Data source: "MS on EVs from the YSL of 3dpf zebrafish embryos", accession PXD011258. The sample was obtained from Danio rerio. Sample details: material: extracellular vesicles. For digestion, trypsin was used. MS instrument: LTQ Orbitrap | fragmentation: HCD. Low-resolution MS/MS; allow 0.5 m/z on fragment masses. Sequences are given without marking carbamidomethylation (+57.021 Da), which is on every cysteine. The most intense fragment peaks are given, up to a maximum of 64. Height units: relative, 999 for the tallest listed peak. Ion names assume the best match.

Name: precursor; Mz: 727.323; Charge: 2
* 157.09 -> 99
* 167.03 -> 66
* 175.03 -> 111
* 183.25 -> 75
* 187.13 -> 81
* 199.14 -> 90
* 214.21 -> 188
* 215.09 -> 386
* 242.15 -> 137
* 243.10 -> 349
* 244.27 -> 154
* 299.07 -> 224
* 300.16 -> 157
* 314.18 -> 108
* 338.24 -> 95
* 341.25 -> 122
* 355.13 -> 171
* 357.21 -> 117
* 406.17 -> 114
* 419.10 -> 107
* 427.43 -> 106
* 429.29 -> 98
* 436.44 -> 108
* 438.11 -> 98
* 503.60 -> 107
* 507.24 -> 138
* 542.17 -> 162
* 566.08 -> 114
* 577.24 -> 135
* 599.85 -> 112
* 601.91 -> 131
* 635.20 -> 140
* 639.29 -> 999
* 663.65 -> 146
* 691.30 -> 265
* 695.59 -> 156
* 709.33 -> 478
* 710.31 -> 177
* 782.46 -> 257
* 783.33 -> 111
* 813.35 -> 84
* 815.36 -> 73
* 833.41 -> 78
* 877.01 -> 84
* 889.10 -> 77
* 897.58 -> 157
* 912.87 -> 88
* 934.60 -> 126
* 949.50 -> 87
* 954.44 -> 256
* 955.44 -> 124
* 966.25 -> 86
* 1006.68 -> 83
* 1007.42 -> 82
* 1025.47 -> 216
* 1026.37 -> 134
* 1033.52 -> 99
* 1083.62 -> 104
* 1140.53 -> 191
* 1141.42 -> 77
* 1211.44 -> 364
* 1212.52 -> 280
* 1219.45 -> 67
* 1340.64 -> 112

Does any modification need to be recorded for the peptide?
None to report.

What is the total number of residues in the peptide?
13 amino acid residues.

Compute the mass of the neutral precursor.
By the relation M = (m/z − 1.00728) × 2, M is 1452.631 Da.

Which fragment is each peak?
{"175.03": "y1", "507.24": "y4", "635.20": "y5", "782.46": "y6", "954.44": "y8", "1025.47": "y9", "1140.53": "y10", "1211.44": "y11", "1340.64": "y12", "243.10": "b2", "314.18": "b3", "429.29": "b4", "157.09": "y1-H2O", "1007.42": "y9-H2O", "215.09": "a2", "783.33": "y6 isotope", "955.44": "y8 isotope", "1026.37": "y9 isotope", "1141.42": "y10 isotope", "1212.52": "y11 isotope"}

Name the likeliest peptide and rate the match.
IEADAGDFQATCR
Conf.: very strong, 99%